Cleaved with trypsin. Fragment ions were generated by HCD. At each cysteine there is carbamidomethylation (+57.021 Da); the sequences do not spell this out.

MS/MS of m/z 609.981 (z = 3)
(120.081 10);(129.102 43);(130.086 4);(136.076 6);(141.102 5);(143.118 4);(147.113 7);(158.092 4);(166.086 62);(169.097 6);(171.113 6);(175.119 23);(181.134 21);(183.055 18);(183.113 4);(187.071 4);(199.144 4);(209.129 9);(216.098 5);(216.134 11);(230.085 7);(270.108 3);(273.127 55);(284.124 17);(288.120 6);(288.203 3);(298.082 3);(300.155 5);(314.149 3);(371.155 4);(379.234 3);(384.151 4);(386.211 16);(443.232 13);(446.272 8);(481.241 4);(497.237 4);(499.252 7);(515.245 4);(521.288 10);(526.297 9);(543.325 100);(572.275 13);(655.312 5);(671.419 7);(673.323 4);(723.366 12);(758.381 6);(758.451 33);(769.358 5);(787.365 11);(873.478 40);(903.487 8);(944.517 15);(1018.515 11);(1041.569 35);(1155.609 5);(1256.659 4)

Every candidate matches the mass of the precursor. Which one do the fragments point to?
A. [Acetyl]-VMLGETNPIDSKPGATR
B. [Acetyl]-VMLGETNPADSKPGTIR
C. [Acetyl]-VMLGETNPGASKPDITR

Answer: B
Matching the b and y ions to the spectrum gives 12 for A, 18 for B and 12 for C.

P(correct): 99%
Annotated peaks:
141.10  internal PA-CO
143.12  internal LG-CO
158.09  y1-NH3
169.10  internal PA
171.11  internal LG
175.12  y1
187.07  internal GE
216.10  internal TN
216.13  internal SK
270.11  internal GET-H2O
273.13  b2
284.12  internal PAD
288.12  internal GET
288.20  y2
300.16  internal LGE
371.16  internal PADS
386.21  b3
443.23  b4
446.27  y4
499.25  internal PADSK
521.29  y10++
526.30  y5-NH3
543.33  y5
572.28  b5
655.31  b6-H2O
671.42  y6
673.32  b6
758.45  y7
769.36  b7-H2O
787.37  b7
873.48  y8
944.52  y9
1041.57  y10
1155.61  y11
1256.66  y12